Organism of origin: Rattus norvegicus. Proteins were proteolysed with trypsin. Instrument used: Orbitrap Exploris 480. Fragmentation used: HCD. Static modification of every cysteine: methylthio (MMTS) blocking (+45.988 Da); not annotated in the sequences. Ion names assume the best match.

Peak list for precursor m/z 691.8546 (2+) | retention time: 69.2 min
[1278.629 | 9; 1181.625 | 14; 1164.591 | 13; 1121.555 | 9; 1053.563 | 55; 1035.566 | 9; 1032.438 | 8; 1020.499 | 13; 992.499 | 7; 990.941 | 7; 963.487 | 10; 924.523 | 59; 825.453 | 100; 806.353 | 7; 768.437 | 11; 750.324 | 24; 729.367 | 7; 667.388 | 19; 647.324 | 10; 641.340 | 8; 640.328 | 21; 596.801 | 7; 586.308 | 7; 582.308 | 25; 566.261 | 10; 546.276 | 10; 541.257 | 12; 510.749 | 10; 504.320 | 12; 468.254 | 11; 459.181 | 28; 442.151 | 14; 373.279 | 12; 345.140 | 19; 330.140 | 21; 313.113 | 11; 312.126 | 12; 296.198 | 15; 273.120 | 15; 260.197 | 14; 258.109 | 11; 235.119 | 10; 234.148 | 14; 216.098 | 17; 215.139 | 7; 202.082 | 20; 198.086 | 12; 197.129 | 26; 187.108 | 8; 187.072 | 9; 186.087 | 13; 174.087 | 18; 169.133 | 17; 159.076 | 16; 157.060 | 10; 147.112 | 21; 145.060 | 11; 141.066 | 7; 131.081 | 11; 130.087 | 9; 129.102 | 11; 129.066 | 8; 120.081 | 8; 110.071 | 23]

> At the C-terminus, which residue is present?
K, that is, lysine.

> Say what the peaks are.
{"y1-H2O": 129.102, "y1-NH3": 130.087, "int GT-CO": 131.081, "int GT-H2O": 141.066, "y1": 147.112, "int GT": 159.076, "a2": 174.087, "int SQ-H2O": 198.086, "b2": 202.082, "int SQ": 216.098, "int QE": 258.109, "y2": 260.197, "b3-H2O": 312.126, "b3-NH3": 313.113, "b3": 330.140, "int SQE": 345.140, "y3": 373.279, "b4-NH3": 442.151, "b4": 459.181, "y4": 504.320, "y10-H2O^2": 582.308, "y5": 667.388, "y6": 768.437, "y7": 825.453, "y8": 924.523, "y9-H2O": 1035.566, "y9": 1053.563, "y10-NH3": 1164.591, "y10": 1181.625}

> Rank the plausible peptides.
- NSQEVGTYMLLK	99%

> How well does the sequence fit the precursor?
theoretical_mz=691.8529; error=+2.5 ppm.

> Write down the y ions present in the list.
y1, y2, y3, y4, y5, y6, y7, y8, y9 and y10.